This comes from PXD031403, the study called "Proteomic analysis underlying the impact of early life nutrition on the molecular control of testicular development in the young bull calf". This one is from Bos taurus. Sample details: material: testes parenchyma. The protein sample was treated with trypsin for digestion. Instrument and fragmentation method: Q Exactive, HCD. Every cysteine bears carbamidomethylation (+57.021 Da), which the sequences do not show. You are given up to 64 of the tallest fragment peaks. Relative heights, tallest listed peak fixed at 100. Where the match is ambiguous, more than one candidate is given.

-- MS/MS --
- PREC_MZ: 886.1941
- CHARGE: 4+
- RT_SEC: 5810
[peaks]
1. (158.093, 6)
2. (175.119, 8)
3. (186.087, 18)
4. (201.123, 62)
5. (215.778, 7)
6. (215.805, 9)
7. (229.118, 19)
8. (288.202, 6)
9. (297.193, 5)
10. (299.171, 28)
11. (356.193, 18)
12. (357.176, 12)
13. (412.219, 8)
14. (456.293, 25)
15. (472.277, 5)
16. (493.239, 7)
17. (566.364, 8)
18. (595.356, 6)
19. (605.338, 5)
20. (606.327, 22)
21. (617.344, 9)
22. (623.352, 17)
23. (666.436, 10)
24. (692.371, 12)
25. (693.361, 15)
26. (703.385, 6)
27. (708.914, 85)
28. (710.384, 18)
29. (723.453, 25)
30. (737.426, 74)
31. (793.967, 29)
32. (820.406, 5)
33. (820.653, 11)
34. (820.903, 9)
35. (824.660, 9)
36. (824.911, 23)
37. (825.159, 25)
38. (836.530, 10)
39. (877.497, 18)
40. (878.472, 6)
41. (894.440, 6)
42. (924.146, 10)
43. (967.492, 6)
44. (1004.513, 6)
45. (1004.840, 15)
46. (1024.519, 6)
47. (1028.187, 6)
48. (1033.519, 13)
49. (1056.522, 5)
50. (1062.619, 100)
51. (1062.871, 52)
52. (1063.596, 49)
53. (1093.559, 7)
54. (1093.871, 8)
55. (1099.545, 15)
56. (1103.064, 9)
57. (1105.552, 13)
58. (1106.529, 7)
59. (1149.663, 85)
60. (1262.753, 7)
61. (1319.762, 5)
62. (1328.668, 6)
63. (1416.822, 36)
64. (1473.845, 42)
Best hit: DLQSSNQLSNHIASLFHEDQIYRIDHYLGK (probable)
Mods: none | Molecular formula: C156H237N45O50 | Theoretical neutral mass: 3540.7386 Da | Matched intensity: 13% | Backbone bonds with an ion: 9 of 29 | Residues whose order the peaks leave open: D1-L2, N6-L8, S9-I12, A13-L15, F16-D19, Q20-D25, H26-K30
Ions assigned:
201.123	a2
229.118	b2
357.176	b3
617.344	y5
703.385	y11^2
967.492	y15^2
1004.513	y25^3
1004.840	y25^3 M+1
1033.519	y26^3
1103.064	y18^2
1328.668	y22^2
Apparently also in the isolation window: NALGPGLSPELGPLPALR, 2+, precursor 886.51. Ions: y1 175.119, b2 186.087, y2 288.202, b3 299.171, b4 356.193, y4 456.293, b7 623.352, y6 666.436, b8 710.384, y7 723.453, y11 1149.663, y12 1262.753, y14 1416.822, y15 1473.845